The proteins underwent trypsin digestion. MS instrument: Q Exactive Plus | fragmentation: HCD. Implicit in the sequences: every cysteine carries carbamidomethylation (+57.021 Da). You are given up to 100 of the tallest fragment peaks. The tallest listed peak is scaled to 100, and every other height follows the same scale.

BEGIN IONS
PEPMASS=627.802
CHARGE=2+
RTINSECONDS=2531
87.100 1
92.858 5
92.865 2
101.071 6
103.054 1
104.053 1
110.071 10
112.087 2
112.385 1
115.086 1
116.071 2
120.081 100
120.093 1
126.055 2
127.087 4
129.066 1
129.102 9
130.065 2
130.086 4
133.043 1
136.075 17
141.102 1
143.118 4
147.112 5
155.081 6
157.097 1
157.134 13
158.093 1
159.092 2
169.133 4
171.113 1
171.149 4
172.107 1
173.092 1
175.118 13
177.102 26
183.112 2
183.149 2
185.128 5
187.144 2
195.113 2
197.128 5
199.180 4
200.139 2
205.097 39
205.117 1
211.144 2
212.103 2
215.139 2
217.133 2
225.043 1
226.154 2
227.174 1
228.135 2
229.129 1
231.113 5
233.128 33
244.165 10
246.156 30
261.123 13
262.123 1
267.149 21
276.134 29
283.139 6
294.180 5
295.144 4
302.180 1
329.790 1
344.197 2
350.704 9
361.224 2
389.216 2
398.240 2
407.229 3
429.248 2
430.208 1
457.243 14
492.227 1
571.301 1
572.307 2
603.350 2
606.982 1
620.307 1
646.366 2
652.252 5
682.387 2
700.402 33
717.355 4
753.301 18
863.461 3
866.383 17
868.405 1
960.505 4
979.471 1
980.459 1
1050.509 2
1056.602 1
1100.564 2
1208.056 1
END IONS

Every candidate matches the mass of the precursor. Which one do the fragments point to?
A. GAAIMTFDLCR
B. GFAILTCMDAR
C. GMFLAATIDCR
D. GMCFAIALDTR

Chosen: B (GFAILTCMDAR). b and y ions matched to peaks: 2 for A, 12 for B, 1 for C and 1 for D.

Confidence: 0.99
Peak identities: 104.053 Imm-M, 112.087 Imm-R-NH3, 120.081 Imm-F, 133.043 Imm-C(cam), 157.134 internal AI-CO, 158.093 y1-NH3, 175.118 y1, 177.102 a2, 185.128 internal AI, 187.144 internal LT-CO, 197.128 internal LT-H2O, 199.180 internal IL-CO, 205.097 b2, 215.139 internal LT, 227.174 internal IL, 229.129 y2-NH3, 246.156 y2, 276.134 b3, 361.224 a4, 389.216 b4, 492.227 y4, 603.350 b6, 652.252 y5, 753.301 y6, 866.383 y7, 979.471 y8, 1050.509 y9